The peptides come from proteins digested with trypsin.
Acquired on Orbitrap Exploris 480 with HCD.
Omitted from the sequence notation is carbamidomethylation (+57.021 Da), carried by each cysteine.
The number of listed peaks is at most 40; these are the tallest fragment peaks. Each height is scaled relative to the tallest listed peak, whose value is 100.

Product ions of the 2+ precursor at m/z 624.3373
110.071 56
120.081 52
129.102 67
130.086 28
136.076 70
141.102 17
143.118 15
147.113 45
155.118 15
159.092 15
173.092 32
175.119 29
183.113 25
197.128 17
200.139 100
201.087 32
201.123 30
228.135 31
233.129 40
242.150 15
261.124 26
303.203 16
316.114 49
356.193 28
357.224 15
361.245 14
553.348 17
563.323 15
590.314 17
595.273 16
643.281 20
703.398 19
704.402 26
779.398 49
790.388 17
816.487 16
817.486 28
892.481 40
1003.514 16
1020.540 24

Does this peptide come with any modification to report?
No, nothing to report.

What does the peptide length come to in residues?
A total of 11 residues.

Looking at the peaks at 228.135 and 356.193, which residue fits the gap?
The spacing of 128.058 matches glutamine (Q), whose residue mass is 128.059.

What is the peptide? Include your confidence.
NLQISEAMTIK, probability 99%

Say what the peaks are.
147.113 y1 +K; 361.245 y3 +TI; 563.323 y5 +AM; 779.398 y7 +SE; 892.481 y8 +I; 1020.540 y9 +Q; 228.135 b2 +NL; 356.193 b3 +Q; 129.102 y1-H2O; 130.086 y1-NH3; 1003.514 y9-NH3; 200.139 a2
Another precursor seems to contribute: AEDILLTADGVK [z=2] - 201.087 b2; 303.203 y3; 316.114 b3; 590.314 y6; 703.398 y7; 816.487 y8